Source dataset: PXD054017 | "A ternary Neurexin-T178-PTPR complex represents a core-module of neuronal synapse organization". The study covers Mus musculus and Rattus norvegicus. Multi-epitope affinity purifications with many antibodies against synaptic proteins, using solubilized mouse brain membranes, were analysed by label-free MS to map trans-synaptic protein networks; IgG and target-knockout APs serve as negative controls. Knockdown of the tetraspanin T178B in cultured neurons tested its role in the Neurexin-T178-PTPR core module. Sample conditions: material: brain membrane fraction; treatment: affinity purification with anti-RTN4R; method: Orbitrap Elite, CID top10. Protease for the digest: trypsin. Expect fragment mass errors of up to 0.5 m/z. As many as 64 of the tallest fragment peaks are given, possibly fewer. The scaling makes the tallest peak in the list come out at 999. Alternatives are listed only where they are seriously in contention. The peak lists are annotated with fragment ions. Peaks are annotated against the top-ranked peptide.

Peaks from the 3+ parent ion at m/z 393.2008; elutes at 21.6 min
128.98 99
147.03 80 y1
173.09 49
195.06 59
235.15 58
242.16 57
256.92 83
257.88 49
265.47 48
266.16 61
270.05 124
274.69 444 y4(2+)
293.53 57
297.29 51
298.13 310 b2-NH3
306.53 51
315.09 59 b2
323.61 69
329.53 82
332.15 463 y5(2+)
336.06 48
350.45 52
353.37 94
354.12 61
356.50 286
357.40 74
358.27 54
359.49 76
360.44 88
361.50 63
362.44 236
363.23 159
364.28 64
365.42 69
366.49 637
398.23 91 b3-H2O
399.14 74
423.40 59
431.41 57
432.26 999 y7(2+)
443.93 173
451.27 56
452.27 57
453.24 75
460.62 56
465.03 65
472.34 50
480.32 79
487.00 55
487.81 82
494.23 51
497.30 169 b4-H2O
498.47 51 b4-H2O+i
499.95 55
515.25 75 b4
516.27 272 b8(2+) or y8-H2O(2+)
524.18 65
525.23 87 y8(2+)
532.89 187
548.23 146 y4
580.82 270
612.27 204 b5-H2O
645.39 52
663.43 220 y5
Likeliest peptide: QE[+57.0215]TVDC[+57.0215]LKK
Confidence: about even, 40%
Competing matches: [+57.0215]-QETVDC[+57.0215]LKK, less likely, 35%; something unlisted, less likely, 25%
The doubt is over which residue is modified.
Neutral mass: 1176.581 Da